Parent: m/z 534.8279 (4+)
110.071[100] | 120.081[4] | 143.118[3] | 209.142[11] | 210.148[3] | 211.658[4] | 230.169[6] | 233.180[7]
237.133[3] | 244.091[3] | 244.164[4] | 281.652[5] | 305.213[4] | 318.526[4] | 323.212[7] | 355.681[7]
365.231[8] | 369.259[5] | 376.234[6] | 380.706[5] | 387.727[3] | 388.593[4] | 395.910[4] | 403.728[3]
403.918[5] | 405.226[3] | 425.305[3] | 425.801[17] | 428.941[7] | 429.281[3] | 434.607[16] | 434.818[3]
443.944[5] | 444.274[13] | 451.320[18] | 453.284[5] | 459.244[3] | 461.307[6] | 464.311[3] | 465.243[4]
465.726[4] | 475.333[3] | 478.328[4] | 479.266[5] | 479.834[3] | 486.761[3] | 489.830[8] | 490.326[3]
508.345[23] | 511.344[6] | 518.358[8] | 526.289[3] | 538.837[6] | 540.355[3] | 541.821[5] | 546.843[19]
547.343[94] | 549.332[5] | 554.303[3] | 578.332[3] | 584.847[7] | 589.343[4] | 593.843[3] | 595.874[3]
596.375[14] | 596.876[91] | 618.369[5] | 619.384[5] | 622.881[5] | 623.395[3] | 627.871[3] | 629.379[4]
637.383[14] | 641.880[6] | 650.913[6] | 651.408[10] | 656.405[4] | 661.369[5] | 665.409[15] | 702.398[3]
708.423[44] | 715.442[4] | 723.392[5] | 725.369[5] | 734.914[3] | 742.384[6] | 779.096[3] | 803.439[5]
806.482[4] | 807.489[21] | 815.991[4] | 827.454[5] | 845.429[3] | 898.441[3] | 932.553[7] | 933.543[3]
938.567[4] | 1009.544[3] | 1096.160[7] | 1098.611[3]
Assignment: (tmtpro)-K(tmtpro)LQDVHVAEGK(tmtpro), 99%
PTMs: a TMTpro tag on the N-terminus, a TMTpro tag on K1 and a TMTpro tag on K11 | Formula: C77[13C]21H165N19[15N]6O26 | Calculated mass: 2135.2884 Da | Error: -2.8 ppm | Share of listed intensity explained: 54% | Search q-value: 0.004 | Protein: Myosin light chain kinase, smooth muscle (MYLK, Q15746) | Residues: 1103-1113 | Species: Homo sapiens | Neutral mass: 2135.282 Da | Peptide ends: one end was not made by the enzyme | Order not shown by the fragments: none
Identified fragments: {"H immonium": 110.071, "internal-VH": 237.133, "internal-QD": 244.091, "whole tag": 305.213, "b1++": 369.259, "b2++": 425.801, "b6+++": 443.944, "y1+": 451.320, "b3++": 489.830, "y2+": 508.345, "b4-NH3++": 538.837, "b4++": 547.343, "b5++": 596.876, "y3-H2O+": 619.384, "y3+": 637.383, "b6-H2O++": 656.405, "b6++": 665.409, "y4+": 708.423, "b9-NH3++": 806.482, "y5+": 807.489}

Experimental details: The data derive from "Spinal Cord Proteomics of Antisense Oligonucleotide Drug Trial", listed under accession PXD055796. Sample species: Homo sapiens. Experimental condition: run type: fraction series; material: spinal cord tissue; extract: high-pH reversed-phase peptide fraction; fraction: 05. Proteolytic enzyme: trypsin. Run on Orbitrap Astral, fragmented with HCD.